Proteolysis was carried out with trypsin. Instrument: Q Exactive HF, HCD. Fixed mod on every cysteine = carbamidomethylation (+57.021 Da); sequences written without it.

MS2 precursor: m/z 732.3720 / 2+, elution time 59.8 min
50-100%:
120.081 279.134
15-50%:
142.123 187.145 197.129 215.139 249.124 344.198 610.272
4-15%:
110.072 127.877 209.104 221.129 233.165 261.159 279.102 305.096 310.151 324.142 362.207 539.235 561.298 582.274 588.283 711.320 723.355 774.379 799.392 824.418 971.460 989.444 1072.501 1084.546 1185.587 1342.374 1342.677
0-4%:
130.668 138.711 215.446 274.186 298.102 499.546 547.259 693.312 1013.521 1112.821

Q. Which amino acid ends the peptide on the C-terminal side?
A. Residue: tyrosine (Y).

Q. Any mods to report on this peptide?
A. Nope.

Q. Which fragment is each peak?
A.
- 110.07: imm. H
- 120.08: imm. F
- 187.15: a2
- 197.13: b2-H2O
- 209.10: int. HA
- 215.14: b2
- 221.13: int. TF-CO
- 233.17: int. FL-CO
- 249.12: int. TF
- 261.16: int. FL
- 279.13: y2
- 310.15: int. HAT
- 324.14: int. WH
- 344.20: b3-H2O
- 362.21: b3
- 539.24: int. TNWH
- 588.28: y5
- 723.36: prec-H2O^2+
- 989.44: y8
- 1013.52: b8
- 1084.55: b9
- 1185.59: b10

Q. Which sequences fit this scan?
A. ITFLTNWHATPY
Assignment confidence: almost certain, 99%

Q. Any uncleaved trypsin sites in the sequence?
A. No.

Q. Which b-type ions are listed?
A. b2, b3, b8, b9 and b10.

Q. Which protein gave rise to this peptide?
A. 4-amino-5-hydroxymethyl-2-methylpyrimidine phosphate synthase (SMACR_07852, A0A8S8ZRN8), residues 6 to 17.

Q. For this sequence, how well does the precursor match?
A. +3.4 ppm, based on a calculated m/z of 732.3695.